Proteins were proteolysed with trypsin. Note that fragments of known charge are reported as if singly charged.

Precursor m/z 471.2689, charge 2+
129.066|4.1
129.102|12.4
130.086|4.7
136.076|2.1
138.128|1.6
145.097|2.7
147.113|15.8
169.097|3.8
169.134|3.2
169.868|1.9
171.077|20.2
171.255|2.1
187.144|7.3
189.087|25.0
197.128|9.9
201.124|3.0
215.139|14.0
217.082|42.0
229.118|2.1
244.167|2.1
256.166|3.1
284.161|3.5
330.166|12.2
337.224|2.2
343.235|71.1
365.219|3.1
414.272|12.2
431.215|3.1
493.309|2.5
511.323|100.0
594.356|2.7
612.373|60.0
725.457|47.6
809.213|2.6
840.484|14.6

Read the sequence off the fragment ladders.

With m/z 471.2689 and charge 2+, the precursor has a neutral mass of 940.523 Da.

y ladder (C-terminus first), start = water + proton (19.018):
y1 147.113: +128.095 = K
y3 343.235: +196.122 = possibly P + V
y4 414.272: +71.037 = A
y5 511.323: +97.051 = P
y6 612.373: +101.050 = T
y7 725.457: +113.084 = L/I
y8 840.484: +115.027 = D
Remainder from the last y ion to MH+: 101.05 = T

Series: b; read from: N-terminus; start: a proton (1.007):
b2 217.082: +216.075 = possibly D + T, or E + S
b3 330.166: +113.084 = L/I
b4 431.215: +101.049 = T

Sequence with mass gaps: TDLTPA[196.122 Da]K. Read L as L or I.

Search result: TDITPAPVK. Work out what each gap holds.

Gap 196.122 -> PV (196.121)
Calculated mass 940.523 Da; observed 940.523 Da.

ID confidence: confident, 99%
Peak assignments:
  129.10 y1-H2O
  130.09 y1-NH3
  147.11 y1
  169.10 PA internal
  169.13 PV-CO internal
  187.14 IT-CO internal
  189.09 a2
  197.13 PV internal
  201.12 DI-CO internal
  215.14 IT internal
  217.08 b2
  229.12 DI internal
  256.17 y5^2+
  330.17 b3
  343.24 y3
  365.22 PAPV internal
  414.27 y4
  431.22 b4
  511.32 y5
  594.36 y6-H2O
  612.37 y6
  725.46 y7
  840.48 y8